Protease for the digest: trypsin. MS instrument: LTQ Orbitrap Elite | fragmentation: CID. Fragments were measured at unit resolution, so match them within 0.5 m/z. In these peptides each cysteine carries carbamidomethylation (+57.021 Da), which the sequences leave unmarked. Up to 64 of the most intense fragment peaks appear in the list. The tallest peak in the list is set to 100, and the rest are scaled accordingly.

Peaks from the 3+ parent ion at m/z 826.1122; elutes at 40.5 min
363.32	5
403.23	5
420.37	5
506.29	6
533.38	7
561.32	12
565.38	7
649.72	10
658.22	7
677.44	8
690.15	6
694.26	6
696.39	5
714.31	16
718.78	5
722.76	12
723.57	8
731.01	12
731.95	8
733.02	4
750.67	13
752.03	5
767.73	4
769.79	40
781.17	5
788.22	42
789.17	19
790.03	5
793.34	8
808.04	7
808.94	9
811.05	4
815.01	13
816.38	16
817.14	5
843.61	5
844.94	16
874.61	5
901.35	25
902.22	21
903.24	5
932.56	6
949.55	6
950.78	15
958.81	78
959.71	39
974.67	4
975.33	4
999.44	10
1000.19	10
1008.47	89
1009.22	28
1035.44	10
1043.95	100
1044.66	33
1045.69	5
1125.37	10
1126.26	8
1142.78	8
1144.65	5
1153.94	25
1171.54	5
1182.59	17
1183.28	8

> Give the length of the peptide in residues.
24 residues.

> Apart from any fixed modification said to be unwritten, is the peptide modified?
No, none to report.

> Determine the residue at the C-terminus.
Lysine (K).

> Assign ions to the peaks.
* 1043.95 = y20²⁺
* 1008.47 = y19²⁺
* 958.81 = y18²⁺
* 788.22 = y15²⁺ or y23³⁺
* 901.35 = y17²⁺
* 1153.94 = y22²⁺
* 1182.59 = y23²⁺
* 561.32 = b6
* 722.76 = y14²⁺
* 1125.37 = y21²⁺

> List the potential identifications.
{"LGGYAVDLLMQGETAKGVGIKNNK": "confident, 99%"}